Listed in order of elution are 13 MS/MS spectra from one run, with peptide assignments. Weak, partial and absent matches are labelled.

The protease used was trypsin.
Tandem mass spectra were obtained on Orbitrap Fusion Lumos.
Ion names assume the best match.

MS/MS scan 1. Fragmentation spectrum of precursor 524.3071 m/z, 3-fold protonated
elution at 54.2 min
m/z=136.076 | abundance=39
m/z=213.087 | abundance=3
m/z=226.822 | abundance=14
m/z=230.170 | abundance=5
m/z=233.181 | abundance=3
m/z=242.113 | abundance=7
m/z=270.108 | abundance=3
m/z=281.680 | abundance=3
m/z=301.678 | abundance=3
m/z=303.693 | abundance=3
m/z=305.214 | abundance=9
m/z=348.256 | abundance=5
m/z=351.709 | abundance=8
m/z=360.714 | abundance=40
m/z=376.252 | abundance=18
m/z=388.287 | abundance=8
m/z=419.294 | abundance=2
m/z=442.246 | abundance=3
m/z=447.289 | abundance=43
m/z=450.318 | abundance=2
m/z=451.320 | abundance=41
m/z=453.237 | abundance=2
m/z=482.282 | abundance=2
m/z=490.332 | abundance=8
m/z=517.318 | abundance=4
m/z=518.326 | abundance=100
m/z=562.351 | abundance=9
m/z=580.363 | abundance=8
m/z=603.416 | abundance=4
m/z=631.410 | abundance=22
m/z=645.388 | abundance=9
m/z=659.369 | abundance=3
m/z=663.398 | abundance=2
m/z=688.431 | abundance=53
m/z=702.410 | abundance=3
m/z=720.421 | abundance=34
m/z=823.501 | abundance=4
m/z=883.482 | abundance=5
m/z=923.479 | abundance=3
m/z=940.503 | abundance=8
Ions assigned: [(451.320, "y1 +K(tmtpro)"), (580.363, "y2 +E"), (663.398, "y3 +T(-h2o)"), (720.421, "y4 +G"), (360.714, "y4(2+)"), (883.482, "y5 +Y"), (442.246, "y5(2+)"), (940.503, "y6 +G"), (376.252, "b1 +(tmtpro)-A"), (447.289, "b2 +A"), (518.326, "b3 +A"), (631.410, "b4 +L"), (688.431, "b5 +G"), (562.351, "y2-H2O"), (281.680, "y2-H2O(2+)"), (645.388, "y3-H2O"), (702.410, "y4-H2O"), (351.709, "y4-H2O(2+)"), (923.479, "y6-NH3"), (348.256, "a1"), (419.294, "a2"), (490.332, "a3"), (603.416, "a4"), (213.087, "int. T(-h2o)E"), (270.108, "int. GT(-h2o)E"), (136.076, "immonium Y"), (305.214, "intact tag")]
Top candidate: (tmtpro)-AAALGYGT(-h2o)EK(tmtpro), 80%; alternatively (tmtpro)-AAALGYGTE(-h2o)K(tmtpro), 5%
Source protein: Serine protein kinase (prkA, Q6MR70) | Species: Bdellovibrio bacteriovorus | Observed mass: 1569.899 Da

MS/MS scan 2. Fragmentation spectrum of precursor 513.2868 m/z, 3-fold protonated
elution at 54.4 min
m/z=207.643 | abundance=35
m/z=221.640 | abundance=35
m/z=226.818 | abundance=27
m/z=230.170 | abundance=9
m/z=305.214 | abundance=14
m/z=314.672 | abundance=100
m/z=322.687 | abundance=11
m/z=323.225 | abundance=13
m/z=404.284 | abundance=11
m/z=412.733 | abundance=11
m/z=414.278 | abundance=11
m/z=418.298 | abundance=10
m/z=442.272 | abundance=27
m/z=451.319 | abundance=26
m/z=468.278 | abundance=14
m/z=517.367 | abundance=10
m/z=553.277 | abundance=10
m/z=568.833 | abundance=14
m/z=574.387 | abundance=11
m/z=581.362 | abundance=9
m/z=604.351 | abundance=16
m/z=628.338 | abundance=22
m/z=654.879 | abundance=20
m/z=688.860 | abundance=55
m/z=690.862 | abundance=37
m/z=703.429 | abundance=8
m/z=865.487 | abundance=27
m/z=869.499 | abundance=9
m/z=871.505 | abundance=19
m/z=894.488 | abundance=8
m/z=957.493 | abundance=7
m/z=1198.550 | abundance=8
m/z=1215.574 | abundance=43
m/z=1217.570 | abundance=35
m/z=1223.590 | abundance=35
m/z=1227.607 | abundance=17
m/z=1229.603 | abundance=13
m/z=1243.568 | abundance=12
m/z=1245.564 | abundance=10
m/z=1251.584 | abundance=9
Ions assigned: [(451.319, "y1 +K(tmtpro)"), (442.272, "b1 +(tmtpro)-H"), (221.640, "b1(2+)"), (628.338, "b3 +AD"), (314.672, "b3(2+)"), (957.493, "b6 +LDT"), (414.278, "a1"), (305.214, "intact tag")]
Top candidate: (tmtpro)-HADLDTEK(tmtpro) isolated at M+1, 65%
Observed mass: 1536.839 Da (M+1 peak)

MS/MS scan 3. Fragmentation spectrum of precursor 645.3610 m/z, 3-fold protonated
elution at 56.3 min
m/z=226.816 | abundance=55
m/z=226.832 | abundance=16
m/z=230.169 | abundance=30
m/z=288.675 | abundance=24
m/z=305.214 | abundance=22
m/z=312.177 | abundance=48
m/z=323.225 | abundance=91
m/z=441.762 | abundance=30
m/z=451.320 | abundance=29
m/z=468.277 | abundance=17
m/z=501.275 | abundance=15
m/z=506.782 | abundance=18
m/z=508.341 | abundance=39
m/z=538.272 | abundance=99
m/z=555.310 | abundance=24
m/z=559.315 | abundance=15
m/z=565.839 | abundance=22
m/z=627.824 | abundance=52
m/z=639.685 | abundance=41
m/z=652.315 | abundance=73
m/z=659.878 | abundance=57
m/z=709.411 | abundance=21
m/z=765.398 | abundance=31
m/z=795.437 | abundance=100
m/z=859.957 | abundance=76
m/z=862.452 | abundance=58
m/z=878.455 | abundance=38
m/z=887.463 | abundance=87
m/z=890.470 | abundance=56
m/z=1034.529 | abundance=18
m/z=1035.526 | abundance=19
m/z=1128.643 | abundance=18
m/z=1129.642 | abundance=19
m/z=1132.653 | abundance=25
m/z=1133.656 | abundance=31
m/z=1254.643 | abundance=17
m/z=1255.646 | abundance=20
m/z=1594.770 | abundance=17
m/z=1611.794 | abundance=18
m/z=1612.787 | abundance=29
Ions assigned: [(451.320, "y1 +K(tmtpro)"), (508.341, "y2 +G"), (288.675, "b2(2+) +(tmtpro)-RD"), (1254.643, "b7"), (627.824, "b7(2+)"), (559.315, "b2-NH3"), (639.685, "precursor-NH3(3+)"), (305.214, "intact tag"), (1255.646, "b7 M+1")]
Top candidate: (tmtpro)-RDW(ox)YVVDATGK(tmtpro), 20%; alternatively (tmtpro)-RDFTRVMESGK(tmtpro), 5%
Observed mass: 1933.061 Da

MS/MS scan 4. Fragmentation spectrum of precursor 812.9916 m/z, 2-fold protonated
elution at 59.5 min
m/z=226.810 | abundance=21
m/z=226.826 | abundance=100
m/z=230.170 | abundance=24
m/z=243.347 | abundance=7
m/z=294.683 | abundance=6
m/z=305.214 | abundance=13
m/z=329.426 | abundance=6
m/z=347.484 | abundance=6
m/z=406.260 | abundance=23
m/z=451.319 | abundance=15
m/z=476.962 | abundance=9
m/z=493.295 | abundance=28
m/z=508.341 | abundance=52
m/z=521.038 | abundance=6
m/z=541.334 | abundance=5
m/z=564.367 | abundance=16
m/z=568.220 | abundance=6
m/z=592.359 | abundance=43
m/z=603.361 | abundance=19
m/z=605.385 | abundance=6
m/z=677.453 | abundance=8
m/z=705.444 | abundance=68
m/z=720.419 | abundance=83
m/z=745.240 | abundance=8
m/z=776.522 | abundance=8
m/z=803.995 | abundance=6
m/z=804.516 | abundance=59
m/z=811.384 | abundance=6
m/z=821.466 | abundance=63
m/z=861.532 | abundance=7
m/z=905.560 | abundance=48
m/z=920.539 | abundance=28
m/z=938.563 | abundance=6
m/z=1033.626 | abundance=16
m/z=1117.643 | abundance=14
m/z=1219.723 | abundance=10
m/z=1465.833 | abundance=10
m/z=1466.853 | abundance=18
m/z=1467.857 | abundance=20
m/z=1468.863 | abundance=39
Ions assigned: [(451.319, "y1 +K(tmtpro)"), (508.341, "y2 +G"), (720.419, "y4 +PD"), (821.466, "y5 +T"), (920.539, "y6 +V"), (1033.626, "y7 +L"), (1219.723, "y9 +SV"), (406.260, "b1 +(tmtpro)-T"), (493.295, "b2 +S"), (592.359, "b3 +V"), (705.444, "b4 +L"), (804.516, "b5 +V"), (905.560, "b6 +T"), (1117.643, "b8 +PD"), (564.367, "a3"), (677.453, "a4"), (776.522, "a5"), (803.995, "precursor-H2O(2+)"), (305.214, "intact tag")]
Top candidate: (tmtpro)-TSVLVTPDGK(tmtpro), 99%
Mods: a TMTpro tag on the N-terminus and a TMTpro tag on K10 | Cleavages seen: 8 of 9 | Source protein: Isocitrate dehydrogenase [NADP] (icdA, Q6MH39) | Species: Bdellovibrio bacteriovorus | Observed mass: 1623.969 Da

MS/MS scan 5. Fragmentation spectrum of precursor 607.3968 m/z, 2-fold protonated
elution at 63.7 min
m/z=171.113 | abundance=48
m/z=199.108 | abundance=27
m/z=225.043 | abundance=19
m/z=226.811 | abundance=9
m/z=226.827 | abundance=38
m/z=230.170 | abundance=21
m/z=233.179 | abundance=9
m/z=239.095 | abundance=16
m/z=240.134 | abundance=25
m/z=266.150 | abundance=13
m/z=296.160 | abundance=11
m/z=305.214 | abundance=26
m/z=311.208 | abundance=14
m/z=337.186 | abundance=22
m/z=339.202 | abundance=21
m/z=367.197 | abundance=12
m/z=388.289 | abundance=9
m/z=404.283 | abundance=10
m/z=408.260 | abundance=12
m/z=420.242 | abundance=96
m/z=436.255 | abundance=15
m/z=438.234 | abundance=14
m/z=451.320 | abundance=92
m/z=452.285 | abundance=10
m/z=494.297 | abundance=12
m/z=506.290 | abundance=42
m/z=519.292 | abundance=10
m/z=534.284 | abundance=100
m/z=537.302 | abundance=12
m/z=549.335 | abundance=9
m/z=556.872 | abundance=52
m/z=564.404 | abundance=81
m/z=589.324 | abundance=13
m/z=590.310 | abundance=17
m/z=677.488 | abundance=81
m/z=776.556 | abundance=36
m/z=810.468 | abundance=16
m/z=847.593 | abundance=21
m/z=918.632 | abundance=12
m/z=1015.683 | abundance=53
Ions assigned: [(451.320, "y1 +K(tmtpro)"), (564.404, "y2 +L"), (677.488, "y3 +L"), (776.556, "y4 +V"), (847.593, "y5 +A"), (918.632, "y6 +A"), (1015.683, "y7 +P"), (556.872, "y8(2+) +P"), (199.108, "b2 +TP"), (296.160, "b3 +P"), (367.197, "b4 +A"), (438.234, "b5 +A"), (537.302, "b6 +V"), (519.292, "b6-H2O"), (171.113, "a2"), (339.202, "a4"), (240.134, "int. PAA"), (266.150, "int. PPA"), (337.186, "int. PPAA"), (436.255, "int. PPAAV"), (452.285, "int. PAAVL"), (549.335, "int. PPAAVL"), (305.214, "intact tag")]
Top candidate: TPPAAVLLK(tmtpro), 99%
Mods: a TMTpro tag on K9 | Cleavages seen: 8 of 8 | Observed mass: 1212.779 Da

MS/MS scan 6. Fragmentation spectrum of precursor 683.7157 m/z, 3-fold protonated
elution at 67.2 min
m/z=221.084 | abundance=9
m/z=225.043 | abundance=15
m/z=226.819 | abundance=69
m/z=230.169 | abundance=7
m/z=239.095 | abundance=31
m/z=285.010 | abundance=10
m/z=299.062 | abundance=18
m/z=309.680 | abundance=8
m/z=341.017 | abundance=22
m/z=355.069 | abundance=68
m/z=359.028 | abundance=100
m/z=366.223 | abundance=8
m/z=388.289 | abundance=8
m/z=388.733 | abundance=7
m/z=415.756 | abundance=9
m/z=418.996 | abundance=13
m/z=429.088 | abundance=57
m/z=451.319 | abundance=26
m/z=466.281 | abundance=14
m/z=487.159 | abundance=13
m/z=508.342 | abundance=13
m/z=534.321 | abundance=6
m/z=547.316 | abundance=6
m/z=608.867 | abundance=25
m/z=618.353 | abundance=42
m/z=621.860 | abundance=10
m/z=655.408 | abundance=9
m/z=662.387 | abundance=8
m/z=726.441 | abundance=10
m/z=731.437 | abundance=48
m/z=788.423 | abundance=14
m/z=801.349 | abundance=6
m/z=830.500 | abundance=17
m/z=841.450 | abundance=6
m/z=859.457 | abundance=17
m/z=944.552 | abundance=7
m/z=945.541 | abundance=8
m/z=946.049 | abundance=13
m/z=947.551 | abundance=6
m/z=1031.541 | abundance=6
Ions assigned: [(788.423, "y7"), (859.457, "y8 +A"), (1031.541, "y10 +TA"), (547.316, "b3 +(tmtpro)-QGG"), (618.353, "b4 +A"), (731.437, "b5 +L"), (830.500, "b6 +V"), (841.450, "y8-H2O")]
Top candidate: (tmtpro)-QGGALVTSTAAT(fo)VTGINR, 20%; alternatively (tmtpro)-QGGALVTSTAATVT(fo)GINR, 20%
Observed mass: 2048.125 Da

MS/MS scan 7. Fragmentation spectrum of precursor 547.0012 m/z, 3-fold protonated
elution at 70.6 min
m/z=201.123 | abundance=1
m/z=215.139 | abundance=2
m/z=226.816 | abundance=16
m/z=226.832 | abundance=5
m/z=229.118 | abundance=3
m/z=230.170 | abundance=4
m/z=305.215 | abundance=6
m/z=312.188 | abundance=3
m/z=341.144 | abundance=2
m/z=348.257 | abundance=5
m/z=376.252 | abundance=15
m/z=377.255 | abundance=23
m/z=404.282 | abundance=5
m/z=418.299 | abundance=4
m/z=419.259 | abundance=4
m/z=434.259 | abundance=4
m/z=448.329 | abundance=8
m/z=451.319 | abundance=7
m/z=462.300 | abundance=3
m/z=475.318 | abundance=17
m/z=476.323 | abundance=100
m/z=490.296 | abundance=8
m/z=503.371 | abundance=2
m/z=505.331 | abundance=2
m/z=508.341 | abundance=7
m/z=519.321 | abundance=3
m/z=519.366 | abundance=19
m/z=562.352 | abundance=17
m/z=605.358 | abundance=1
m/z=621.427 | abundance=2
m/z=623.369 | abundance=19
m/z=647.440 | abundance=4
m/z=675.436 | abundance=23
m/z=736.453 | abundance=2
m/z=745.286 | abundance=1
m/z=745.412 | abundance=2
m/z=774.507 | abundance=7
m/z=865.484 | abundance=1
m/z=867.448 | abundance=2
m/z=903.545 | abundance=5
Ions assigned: [(451.319, "y1 +K(tmtpro)"), (508.341, "y2 +G"), (623.369, "y3 +N(deam)"), (312.188, "y3(2+)"), (736.453, "y4 +L"), (404.282, "b1 +(tmtpro)-V"), (505.331, "b2 +T"), (562.352, "b3 +G"), (675.436, "b4 +I"), (774.507, "b5 +V"), (903.545, "b6 +E"), (605.358, "y3-H2O"), (647.440, "a4"), (305.215, "intact tag")]
Top candidate: (tmtpro)-VTGIVELN(deam)GK(tmtpro), 99%
Mods: a TMTpro tag on the N-terminus, deamidation on N8 and a TMTpro tag on K10 | Cleavages seen: 9 of 9 | Source protein: Uncharacterized protein (Bd1355, Q6MNA5) | Species: Bdellovibrio bacteriovorus | Observed mass: 1637.982 Da

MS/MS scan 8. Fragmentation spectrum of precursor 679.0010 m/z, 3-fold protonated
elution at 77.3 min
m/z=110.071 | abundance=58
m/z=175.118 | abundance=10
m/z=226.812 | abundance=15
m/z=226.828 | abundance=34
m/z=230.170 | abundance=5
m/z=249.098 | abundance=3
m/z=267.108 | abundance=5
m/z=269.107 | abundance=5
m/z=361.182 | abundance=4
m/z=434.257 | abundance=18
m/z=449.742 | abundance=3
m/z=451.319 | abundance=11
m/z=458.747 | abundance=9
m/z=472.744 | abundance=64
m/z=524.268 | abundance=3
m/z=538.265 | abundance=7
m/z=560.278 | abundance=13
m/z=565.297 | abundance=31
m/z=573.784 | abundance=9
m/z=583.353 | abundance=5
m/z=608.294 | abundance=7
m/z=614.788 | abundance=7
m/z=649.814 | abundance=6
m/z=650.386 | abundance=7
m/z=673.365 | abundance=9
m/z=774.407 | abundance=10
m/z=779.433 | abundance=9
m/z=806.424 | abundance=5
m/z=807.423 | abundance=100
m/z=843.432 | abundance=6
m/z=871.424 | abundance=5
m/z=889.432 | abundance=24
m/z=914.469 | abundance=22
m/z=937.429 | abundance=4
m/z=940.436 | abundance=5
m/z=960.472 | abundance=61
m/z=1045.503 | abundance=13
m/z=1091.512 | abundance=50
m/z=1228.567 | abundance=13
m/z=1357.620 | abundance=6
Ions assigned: [(175.118, "y1 +R"), (361.182, "y3 +GE"), (560.278, "y5 +AQ"), (673.365, "y6 +L"), (774.407, "y7 +T"), (889.432, "y8 +S(fo)"), (960.472, "y9 +A"), (1091.512, "y10 +M"), (1228.567, "y11 +H"), (614.788, "y11(2+)"), (1357.620, "y12 +E"), (434.257, "b1 +(tmtpro)-E"), (565.297, "b2 +M"), (807.423, "b4 +LE"), (472.744, "b5(2+) +H"), (538.265, "b6(2+) +M"), (573.784, "b7(2+) +A"), (871.424, "y8-H2O"), (650.386, "a3"), (779.433, "a4"), (249.098, "int. EH-H2O"), (267.108, "int. EH"), (269.107, "int. HM"), (110.071, "immonium H")]
Top candidate: (tmtpro)-EMLEHMAS(fo)TLAQGER, 85%
Mods: a TMTpro tag on the N-terminus and formylation on S8 | Cleavages seen: 12 of 14 | Observed mass: 2033.981 Da

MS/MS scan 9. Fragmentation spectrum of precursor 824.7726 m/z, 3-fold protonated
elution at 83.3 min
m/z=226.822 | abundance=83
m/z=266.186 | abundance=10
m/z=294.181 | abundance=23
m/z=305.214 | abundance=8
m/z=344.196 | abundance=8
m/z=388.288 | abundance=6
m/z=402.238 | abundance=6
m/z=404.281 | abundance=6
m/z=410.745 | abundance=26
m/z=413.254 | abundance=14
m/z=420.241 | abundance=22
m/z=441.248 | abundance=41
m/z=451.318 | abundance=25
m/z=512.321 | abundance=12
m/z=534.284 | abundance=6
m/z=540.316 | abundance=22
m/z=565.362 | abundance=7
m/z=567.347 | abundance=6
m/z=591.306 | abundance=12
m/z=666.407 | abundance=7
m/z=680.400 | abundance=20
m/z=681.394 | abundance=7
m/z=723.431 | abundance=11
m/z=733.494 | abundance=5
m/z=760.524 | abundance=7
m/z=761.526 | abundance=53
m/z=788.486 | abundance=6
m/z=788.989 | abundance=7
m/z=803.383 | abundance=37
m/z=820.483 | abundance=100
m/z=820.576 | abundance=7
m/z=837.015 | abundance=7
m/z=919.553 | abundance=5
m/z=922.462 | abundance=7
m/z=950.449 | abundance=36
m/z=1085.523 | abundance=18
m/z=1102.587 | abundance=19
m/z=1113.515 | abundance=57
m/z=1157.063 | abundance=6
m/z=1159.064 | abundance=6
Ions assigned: [(451.318, "y1 +K(tmtpro)"), (565.362, "y2 +N"), (666.407, "y3 +T"), (723.431, "y4 +G"), (820.483, "y5 +P"), (410.745, "y5(2+)"), (919.553, "y6 +V"), (680.400, "y10(2+)"), (420.241, "b1 +(tmtpro)-N(deam)"), (534.284, "b3 +GG"), (591.306, "b4 +G"), (803.383, "b6 +PD"), (950.449, "b7 +F"), (1113.515, "b8 +Y"), (922.462, "a7"), (1085.523, "a8"), (294.181, "int. PPV"), (344.196, "int. PVF"), (441.248, "int. PPVF"), (540.316, "int. PPVFV"), (305.214, "intact tag")]
Top candidate: (tmtpro)-N(deam)GGGPDFYPPVFVPGTNK(tmtpro), 99%
Mods: a TMTpro tag on the N-terminus, deamidation on N1 and a TMTpro tag on K18 | Cleavages seen: 12 of 17 | Source protein: Uncharacterized protein (Bd0391, Q6MQR9) | Species: Bdellovibrio bacteriovorus | Observed mass: 2471.296 Da

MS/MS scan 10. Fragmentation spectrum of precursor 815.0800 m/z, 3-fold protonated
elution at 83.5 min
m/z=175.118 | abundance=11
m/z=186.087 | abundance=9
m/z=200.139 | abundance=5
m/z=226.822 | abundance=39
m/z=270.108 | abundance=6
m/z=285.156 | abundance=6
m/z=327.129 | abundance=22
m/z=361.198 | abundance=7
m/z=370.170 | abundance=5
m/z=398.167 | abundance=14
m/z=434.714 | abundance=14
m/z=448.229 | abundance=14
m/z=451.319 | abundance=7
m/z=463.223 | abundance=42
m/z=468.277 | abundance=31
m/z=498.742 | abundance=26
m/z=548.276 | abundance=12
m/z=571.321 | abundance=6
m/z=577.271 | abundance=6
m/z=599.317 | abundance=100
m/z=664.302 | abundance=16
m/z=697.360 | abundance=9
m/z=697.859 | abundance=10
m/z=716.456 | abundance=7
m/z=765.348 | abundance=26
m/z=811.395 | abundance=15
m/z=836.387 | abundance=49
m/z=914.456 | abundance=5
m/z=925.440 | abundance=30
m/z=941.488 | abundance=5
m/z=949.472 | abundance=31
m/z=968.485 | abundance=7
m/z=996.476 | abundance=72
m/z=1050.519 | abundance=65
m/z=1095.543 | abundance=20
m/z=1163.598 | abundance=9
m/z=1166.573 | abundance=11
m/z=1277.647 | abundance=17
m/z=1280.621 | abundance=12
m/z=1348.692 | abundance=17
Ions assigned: [(175.118, "y1 +R"), (361.198, "y2 +W"), (448.229, "y3 +S"), (577.271, "y4 +E"), (664.302, "y5 +S"), (765.348, "y6 +T"), (836.387, "y7 +A"), (949.472, "y8 +L"), (1050.519, "y9 +T"), (1163.598, "y10 +I"), (1277.647, "y11 +N"), (1348.692, "y12 +A"), (468.277, "b1 +(tmtpro)-Y"), (599.317, "b2 +M"), (811.395, "b4 +PN(deam)"), (925.440, "b6 +GG"), (996.476, "b7 +A"), (1095.543, "b8 +V"), (1166.573, "b9 +A"), (1280.621, "b10 +N"), (571.321, "a2"), (968.485, "a7"), (186.087, "int. AN"), (270.108, "int. PN(deam)G"), (285.156, "int. VAN"), (327.129, "int. PN(deam)GG"), (398.167, "int. PN(deam)GGA")]
Top candidate: (tmtpro)-YMPN(deam)GGAVANITLATSESWR, 95%
Mods: a TMTpro tag on the N-terminus and deamidation on N4 | Cleavages seen: 17 of 19 | Observed mass: 2442.218 Da

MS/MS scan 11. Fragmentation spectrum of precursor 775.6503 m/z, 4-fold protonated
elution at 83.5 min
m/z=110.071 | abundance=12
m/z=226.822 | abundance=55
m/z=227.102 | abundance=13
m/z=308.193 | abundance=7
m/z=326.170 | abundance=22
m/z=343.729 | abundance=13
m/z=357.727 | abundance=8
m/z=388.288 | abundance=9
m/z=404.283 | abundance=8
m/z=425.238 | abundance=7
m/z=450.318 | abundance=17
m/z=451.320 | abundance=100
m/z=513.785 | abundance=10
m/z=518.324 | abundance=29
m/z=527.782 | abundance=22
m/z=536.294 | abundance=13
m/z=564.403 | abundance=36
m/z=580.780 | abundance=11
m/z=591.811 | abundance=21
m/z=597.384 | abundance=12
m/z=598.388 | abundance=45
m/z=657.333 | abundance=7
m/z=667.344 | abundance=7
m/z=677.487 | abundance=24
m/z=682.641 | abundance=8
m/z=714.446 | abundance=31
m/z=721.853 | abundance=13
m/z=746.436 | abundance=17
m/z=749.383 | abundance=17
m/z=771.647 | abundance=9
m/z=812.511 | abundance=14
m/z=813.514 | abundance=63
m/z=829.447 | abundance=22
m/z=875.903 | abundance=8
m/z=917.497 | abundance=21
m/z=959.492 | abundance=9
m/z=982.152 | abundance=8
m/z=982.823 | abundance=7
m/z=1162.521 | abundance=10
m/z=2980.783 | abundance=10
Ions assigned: [(451.320, "y1 +K(tmtpro)"), (564.403, "y2 +L"), (677.487, "y3 +L"), (829.447, "y12(2+)"), (959.492, "y14(2+) +ME"), (746.436, "b4"), (917.497, "b6 +GN"), (527.782, "b7(2+) +H"), (591.811, "b8(2+) +Q"), (657.333, "b9(2+) +M"), (721.853, "b10(2+) +E"), (1162.521, "b18(2+)"), (227.102, "int. EP"), (110.071, "immonium H")]
Top candidate: (tmtpro)-NIVDGNHQMEPGMPESFNVLLK(tmtpro) plus a sodium ion in place of a proton (+21.982 Da), site not determined, 40%
Observed mass: 3098.572 Da

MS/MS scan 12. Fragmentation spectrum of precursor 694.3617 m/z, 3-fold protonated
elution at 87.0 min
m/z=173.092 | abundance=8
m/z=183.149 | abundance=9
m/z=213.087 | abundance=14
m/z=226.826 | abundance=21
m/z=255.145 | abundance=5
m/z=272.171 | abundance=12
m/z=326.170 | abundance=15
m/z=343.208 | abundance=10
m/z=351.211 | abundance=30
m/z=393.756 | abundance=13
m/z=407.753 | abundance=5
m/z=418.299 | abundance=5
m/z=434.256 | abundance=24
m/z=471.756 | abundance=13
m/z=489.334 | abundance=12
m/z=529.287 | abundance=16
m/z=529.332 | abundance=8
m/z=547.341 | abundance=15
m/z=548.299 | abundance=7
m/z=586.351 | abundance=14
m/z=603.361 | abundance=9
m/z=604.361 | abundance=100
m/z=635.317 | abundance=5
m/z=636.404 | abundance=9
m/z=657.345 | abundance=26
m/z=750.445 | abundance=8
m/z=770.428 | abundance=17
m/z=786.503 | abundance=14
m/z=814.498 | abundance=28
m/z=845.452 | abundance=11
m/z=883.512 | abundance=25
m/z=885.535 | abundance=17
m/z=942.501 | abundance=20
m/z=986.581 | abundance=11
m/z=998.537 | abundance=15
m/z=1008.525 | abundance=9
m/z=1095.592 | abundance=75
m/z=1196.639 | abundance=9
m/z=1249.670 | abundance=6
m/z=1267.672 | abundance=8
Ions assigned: [(635.317, "y5"), (845.452, "y7 +PL"), (942.501, "y8 +P"), (471.756, "y8(2+)"), (418.299, "b1 +(tmtpro)-L"), (489.334, "b2 +A"), (636.404, "b3 +F"), (750.445, "b4 +N"), (1008.525, "b6 +Q(deam)E")]
Top candidate: (tmtpro)-LAFNQ(deam)EMPPLMSIER, 85%
Mods: a TMTpro tag on the N-terminus and deamidation on Q5 | Cleavages seen: 8 of 14 | Observed mass: 2080.063 Da

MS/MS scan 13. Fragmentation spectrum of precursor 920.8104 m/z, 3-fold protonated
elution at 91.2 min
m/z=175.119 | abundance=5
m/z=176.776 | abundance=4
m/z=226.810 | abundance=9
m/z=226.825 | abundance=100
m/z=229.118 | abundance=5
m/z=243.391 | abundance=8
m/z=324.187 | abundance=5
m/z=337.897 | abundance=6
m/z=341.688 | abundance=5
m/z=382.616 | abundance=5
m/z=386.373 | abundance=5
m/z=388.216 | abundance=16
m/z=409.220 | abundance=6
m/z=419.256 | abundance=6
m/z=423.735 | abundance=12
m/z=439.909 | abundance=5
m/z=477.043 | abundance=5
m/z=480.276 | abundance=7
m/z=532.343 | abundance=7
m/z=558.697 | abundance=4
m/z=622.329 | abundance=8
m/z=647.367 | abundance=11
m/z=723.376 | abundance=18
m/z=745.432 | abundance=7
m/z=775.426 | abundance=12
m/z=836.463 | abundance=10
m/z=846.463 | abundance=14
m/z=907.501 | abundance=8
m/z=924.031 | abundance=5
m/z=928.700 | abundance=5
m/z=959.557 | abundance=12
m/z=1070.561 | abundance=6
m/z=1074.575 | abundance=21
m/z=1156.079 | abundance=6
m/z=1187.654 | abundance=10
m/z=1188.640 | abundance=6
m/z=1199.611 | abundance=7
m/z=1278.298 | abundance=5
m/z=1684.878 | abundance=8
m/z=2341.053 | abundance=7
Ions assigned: [(175.119, "y1 +R"), (409.220, "y3 +FS"), (622.329, "y6 +GGV"), (723.376, "y7 +T"), (836.463, "y8 +L"), (907.501, "y9 +A"), (1070.561, "y10 +Y"), (1199.611, "y11 +E"), (419.256, "b1 +(tmtpro)-N"), (532.343, "b2 +L"), (647.367, "b3 +D"), (775.426, "b4 +Q"), (846.463, "b5 +A"), (959.557, "b6 +L"), (1074.575, "b7 +D"), (1187.654, "b8 +I")]
Top candidate: (tmtpro)-NLDQALDIANSTEYALTGGVFSR isolated at M+1, 99%
Mods: a TMTpro tag on the N-terminus | Cleavages seen: 16 of 22 | Source protein: L-glutamate gamma-semialdehyde dehydrogenase (putA, Q6MNK1) | Species: Bdellovibrio bacteriovorus | Observed mass: 2759.409 Da (M+1 peak)